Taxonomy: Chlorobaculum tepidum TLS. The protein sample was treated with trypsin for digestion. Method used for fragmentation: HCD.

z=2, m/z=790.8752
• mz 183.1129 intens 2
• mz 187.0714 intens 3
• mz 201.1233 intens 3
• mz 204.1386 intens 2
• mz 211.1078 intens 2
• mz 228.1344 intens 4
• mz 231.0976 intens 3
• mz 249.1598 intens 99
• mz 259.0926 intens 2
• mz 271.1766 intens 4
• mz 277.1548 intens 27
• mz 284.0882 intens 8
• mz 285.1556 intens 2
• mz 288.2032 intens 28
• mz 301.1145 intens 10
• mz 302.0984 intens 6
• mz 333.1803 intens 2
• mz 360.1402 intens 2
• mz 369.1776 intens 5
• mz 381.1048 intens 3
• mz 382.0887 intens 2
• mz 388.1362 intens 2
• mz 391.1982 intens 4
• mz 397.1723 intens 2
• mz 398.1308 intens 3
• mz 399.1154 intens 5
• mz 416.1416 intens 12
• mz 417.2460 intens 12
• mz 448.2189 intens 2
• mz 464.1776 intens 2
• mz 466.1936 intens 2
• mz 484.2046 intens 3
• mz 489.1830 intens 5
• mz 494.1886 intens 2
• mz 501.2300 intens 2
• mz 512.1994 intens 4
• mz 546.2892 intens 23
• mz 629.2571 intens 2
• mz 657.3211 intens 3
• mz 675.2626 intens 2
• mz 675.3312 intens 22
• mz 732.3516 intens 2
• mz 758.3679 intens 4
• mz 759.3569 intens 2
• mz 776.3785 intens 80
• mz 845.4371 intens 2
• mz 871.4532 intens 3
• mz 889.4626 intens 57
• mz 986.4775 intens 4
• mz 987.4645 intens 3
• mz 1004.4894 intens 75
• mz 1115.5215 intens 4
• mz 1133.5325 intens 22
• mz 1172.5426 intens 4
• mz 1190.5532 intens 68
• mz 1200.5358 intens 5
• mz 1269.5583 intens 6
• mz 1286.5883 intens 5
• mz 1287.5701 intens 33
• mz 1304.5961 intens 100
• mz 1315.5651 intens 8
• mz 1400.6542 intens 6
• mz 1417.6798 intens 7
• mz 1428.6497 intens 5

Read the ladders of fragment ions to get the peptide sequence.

A precursor at m/z 790.8752 with charge 2+ means a neutral mass of 1579.736 Da.

y series read C-terminus first; origin at water plus a proton (19.018):
y2 288.2032: +269.1854 = a gap (could be L/I + R, in either order)
y3 417.2460: +129.0428 = E
y4 546.2892: +129.0432 = E
y5 675.3312: +129.0420 = E
y6 776.3785: +101.0473 = T
y7 889.4626: +113.0841 = L/I
y8 1004.4894: +115.0268 = D
y9 1133.5325: +129.0431 = E
y10 1190.5532: +57.0207 = G
y11 1304.5961: +114.0429 = N
y12 1417.6798: +113.0837 = L/I
Last y -> MH+ (whole peptide): 163.06 = Y

The b series is read from the N-terminus and starts from a proton (1.007):
b2 277.1548: +276.1475 = a gap (could be L/I + Y, in either order)
b3 391.1982: +114.0434 = N
b4 448.2189: +57.0207 = G

So far the sequence reads YLNGEDLTEEE<269.1854>, with masses in place of the unread parts. Leu and Ile weigh the same, so both are written L.

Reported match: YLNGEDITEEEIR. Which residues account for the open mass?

- IR: calculated 269.185, observed 269.1854
The peptide's calculated mass is 1579.737 Da.

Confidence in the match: 99%
Ion assignments:
mz,ion
288.20,y2
417.25,y3
546.29,y4
675.33,y5
776.38,y6
889.46,y7
1004.49,y8
1133.53,y9
1190.55,y10
1304.60,y11
1417.68,y12
277.15,b2
391.20,b3
448.22,b4
271.18,y2-NH3
657.32,y5-H2O
758.37,y6-H2O
759.36,y6-NH3
871.45,y7-H2O
986.48,y8-H2O
987.46,y8-NH3
1115.52,y9-H2O
1172.54,y10-H2O
1286.59,y11-H2O
1287.57,y11-NH3
1400.65,y12-NH3
675.26,b6-NH3
249.16,a2
187.07,internal GE
228.13,internal LN
231.10,internal TE
259.09,internal EE
284.09,internal GED-H2O
285.16,internal LNG
301.11,internal NGE
302.10,internal GED
360.14,internal TEE
388.14,internal EEE
416.14,internal NGED
489.18,internal TEEE